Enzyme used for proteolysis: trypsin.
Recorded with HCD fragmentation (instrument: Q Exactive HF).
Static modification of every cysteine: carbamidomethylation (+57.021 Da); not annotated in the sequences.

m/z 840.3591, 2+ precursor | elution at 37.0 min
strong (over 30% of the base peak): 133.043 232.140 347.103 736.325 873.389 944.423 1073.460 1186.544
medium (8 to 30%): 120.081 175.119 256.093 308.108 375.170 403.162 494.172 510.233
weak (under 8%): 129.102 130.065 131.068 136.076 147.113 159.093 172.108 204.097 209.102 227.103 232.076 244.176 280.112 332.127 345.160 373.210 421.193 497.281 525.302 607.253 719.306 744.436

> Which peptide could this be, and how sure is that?
ADCFIEAHPEYDGR
Match confidence: 0.99

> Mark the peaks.
736.325 y6, 232.140 y2, 347.103 b3, 873.389 y7, 1073.460 y9, 944.423 y8, 133.043 imm. C(cam), 1186.544 y10, 510.233 y4, 175.119 y1, 120.081 imm. F, 494.172 b4, 308.108 internal-CF, 280.112 internal-CF-CO, 719.306 y6-NH3, 227.103 internal-PE, 421.193 internal-CFI, 136.076 imm. Y, 607.253 b5, 209.102 internal-AH

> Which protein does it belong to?
Tripeptidyl-peptidase 2 (TPP2, F4JVN6), residues 124 to 137 (not unique: other genes encoding it, 3).

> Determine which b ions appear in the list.
b3, b4 and b5.

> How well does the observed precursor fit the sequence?
Expected m/z 840.3596; deviation -0.5 ppm.